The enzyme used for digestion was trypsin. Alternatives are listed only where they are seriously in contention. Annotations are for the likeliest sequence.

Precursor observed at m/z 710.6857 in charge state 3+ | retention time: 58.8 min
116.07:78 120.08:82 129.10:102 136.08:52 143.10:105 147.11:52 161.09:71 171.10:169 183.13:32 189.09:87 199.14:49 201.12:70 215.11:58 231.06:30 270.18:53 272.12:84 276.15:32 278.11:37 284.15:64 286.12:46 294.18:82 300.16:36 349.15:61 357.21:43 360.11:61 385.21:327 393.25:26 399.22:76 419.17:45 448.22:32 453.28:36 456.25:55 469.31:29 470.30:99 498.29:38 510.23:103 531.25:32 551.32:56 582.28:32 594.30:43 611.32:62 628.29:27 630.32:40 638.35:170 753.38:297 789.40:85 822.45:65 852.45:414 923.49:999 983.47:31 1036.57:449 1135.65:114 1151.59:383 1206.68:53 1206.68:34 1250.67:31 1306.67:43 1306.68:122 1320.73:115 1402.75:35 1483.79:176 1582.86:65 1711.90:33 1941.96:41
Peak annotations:
510.23 → y4
822.45 → y7 +ALK
923.49 → y8 +T
1036.57 → y9 +I
1135.65 → y10 +V
1206.68 → y11 +A
1320.73 → y12 +N
1483.79 → y13 +Y
1582.86 → y14 +V
1711.90 → y15 +E
1941.96 → y17 +DD
189.09 → b2 +ST
161.09 → a2
349.15 → internal YNA
360.11 → internal DDE
448.22 → internal VYNA
136.08 → immonium Y
Interpretation: STDDEVYNAVITALKN(deam)GYR
Match probability: 0.95
Mods: deamidation on N16
Calculated mass: 2129.0277 Da
Error: +3.6 ppm
Share of listed intensity explained: 39%
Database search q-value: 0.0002